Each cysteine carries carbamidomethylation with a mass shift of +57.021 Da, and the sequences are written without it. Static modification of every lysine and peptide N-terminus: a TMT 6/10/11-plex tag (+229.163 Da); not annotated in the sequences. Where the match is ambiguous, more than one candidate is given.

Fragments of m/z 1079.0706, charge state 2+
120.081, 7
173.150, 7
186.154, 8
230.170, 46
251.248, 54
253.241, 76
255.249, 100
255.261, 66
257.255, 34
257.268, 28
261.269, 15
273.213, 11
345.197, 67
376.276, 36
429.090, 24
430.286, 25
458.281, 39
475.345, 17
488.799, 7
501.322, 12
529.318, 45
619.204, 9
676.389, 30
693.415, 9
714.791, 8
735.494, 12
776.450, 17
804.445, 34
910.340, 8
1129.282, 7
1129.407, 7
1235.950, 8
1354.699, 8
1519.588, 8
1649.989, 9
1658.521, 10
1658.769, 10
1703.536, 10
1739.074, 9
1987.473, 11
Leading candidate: DIAFQVEDCDFLVK (confidence 0.99)
Precursor mass error: +1.7 ppm | Intensity explained: 41% | Bond coverage: 8 of 13
Peak identities:
ion	m/z
imm F	120.081
cleaved tag	230.170
b1	345.197
y1	376.276
a2	430.286
b2	458.281
y2	475.345
a3	501.322
b3	529.318
b4	676.389
y4	735.494
a5	776.450
b5	804.445

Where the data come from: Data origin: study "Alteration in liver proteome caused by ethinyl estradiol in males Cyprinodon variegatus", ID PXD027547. Species sampled: Cyprinodon variegatus. Conditions of this sample: run type: fraction series; material: liver; sex: male; TMT mix: 5 ethinyl estradiol 100 ng/L pools and 5 solvent control (DMSO) pools; time: 7 days exposure. Protein digestion was performed with trypsin. Data acquired on LTQ Orbitrap Elite.